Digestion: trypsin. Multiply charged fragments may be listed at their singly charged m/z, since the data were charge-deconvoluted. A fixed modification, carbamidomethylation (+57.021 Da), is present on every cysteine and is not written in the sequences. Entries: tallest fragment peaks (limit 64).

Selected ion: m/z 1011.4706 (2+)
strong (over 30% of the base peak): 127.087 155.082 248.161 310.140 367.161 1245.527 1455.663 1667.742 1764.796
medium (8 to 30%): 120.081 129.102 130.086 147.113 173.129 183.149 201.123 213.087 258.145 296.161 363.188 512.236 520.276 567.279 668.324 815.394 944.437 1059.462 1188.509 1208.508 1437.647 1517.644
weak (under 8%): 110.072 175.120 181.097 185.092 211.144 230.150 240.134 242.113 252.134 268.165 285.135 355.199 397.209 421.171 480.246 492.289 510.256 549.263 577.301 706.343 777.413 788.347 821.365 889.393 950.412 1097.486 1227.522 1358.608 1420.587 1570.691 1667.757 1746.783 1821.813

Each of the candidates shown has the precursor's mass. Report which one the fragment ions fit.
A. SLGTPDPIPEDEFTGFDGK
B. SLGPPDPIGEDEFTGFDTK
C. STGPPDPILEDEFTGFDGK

Pick B, SLGPPDPIGEDEFTGFDTK. A count of matched b and y ions gives 6 for A, 21 for B and 1 for C.

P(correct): 0.99
Peak labels:
Imm-F	120.081
int(GP-CO)	127.087
y1-H2O	129.102
y1-NH3	130.086
y1	147.113
int(GP)	155.082
a2	173.129
int(PI-CO)	183.149
int(PD-CO)	185.092
b2	201.123
int(PI)	211.144
int(PD)	213.087
a3	230.150
b3-H2O	240.134
y2	248.161
int(GPP)	252.134
b3	258.145
int(LGP)	268.165
int(PPD)	310.140
b4	355.199
y3	363.188
int(GPPD)	367.161
int(PIGE)	397.209
int(TGFD)	421.171
int(PDPIG)	480.246
y4	510.256
int(PIGED)	512.236
int(PPDPI)	520.276
b6-H2O	549.263
b6	567.279
int(PPDPIG)	577.301
y6	668.324
b8	777.413
y7	815.394
y8	944.437
y9	1059.462
y10	1188.509
y11-H2O	1227.522
y11	1245.527
y12	1358.608
b14-H2O	1437.647
b14	1455.663
y14	1570.691
y15	1667.742
y16-H2O	1746.783
y16	1764.796
y17	1821.813